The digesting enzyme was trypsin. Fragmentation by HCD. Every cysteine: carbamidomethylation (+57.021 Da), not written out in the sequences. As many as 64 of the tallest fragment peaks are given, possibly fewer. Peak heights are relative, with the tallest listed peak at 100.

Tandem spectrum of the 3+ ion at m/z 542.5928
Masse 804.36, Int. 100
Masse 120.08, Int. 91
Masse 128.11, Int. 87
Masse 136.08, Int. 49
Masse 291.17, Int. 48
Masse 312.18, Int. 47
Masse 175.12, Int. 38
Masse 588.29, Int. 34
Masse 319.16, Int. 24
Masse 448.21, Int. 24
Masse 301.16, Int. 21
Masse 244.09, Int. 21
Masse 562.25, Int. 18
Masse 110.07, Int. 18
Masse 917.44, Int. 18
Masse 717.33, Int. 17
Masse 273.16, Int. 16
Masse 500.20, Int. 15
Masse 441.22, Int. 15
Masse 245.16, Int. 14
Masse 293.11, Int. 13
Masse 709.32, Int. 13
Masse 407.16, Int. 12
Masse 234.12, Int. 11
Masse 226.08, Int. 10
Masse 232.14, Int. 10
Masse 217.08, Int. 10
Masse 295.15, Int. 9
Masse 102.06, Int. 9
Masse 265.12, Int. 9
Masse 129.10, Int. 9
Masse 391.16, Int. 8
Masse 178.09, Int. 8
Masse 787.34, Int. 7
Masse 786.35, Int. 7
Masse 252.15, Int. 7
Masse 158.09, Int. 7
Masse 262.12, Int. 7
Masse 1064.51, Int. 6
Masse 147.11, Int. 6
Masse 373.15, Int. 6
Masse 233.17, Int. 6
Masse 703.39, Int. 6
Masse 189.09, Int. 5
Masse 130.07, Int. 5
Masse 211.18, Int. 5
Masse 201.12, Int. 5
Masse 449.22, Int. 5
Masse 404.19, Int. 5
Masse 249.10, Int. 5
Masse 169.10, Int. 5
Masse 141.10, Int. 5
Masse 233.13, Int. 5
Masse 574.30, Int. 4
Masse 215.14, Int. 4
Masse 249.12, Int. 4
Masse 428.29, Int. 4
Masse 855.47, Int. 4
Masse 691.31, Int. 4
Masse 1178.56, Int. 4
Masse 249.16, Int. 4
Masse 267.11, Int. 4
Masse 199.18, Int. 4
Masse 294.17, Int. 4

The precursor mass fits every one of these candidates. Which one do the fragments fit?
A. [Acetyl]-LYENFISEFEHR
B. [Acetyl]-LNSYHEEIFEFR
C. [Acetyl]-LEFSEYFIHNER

Answer: A

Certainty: confident
Ions assigned: 175.12 y_1, 312.18 y_2, 441.22 y_3, 588.29 y_4, 717.33 y_5, 804.36 y_6, 917.44 y_7, 1064.51 y_8, 1178.56 y_9, 319.16 b_2, 448.21 b_3, 562.25 b_4, 709.32 b_5, 158.09 y_1-NH3, 294.17 y_2-H2O, 295.15 y_2-NH3, 786.35 y_6-H2O, 787.34 y_6-NH3, 301.16 b_2-H2O, 691.31 b_5-H2O, 128.11 a_1, 291.17 a_2, 189.09 int(SE-CO), 201.12 int(IS), 217.08 int(SE), 226.08 int(EN-H2O), 234.12 int(NF-CO), 244.09 int(EN), 249.10 int(EH-H2O), 262.12 int(NF), 265.12 int(YE-CO), 267.11 int(EH), 293.11 int(YE), 373.15 int(ENF-H2O), 391.16 int(ENF), 407.16 int(YEN), 102.06 immonium E, 110.07 immonium H, 120.08 immonium F, 136.08 immonium Y